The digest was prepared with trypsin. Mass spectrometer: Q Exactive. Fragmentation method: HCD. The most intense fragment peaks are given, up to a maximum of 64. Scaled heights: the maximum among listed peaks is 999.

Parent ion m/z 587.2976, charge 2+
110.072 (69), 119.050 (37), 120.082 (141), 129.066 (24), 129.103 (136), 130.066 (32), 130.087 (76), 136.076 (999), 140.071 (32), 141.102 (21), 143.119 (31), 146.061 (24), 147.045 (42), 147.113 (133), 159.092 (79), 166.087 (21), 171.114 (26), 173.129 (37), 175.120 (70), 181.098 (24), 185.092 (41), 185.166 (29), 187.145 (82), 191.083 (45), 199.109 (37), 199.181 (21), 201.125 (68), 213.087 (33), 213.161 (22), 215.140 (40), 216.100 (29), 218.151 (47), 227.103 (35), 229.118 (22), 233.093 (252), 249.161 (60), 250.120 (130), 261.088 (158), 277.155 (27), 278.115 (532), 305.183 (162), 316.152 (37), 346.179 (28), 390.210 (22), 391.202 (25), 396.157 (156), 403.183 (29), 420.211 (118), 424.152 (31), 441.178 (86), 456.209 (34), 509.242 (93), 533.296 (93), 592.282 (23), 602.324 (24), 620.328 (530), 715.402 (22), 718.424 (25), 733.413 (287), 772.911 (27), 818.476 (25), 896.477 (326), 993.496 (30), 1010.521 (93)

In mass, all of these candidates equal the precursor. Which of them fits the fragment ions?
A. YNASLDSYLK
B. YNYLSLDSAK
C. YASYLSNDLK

Candidate B: YNYLSLDSAK.

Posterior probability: 99%
Matched peaks: 129.10 = y1-H2O, 130.09 = y1-NH3, 136.08 = imm. Y, 147.11 = y1, 201.13 = y2-NH3, 218.15 = y2, 229.12 = int(LD), 249.16 = int(YL-CO), 250.12 = a2, 261.09 = b2-NH3, 277.16 = int(YL), 278.12 = b2, 305.18 = y3, 316.15 = int(SLD), 391.20 = int(NYL), 403.18 = y4-NH3, 420.21 = y4, 424.15 = b3-NH3, 441.18 = b3, 533.30 = y5, 602.32 = y6-H2O, 620.33 = y6, 715.40 = y7-H2O, 733.41 = y7, 896.48 = y8, 993.50 = y9-NH3, 1010.52 = y9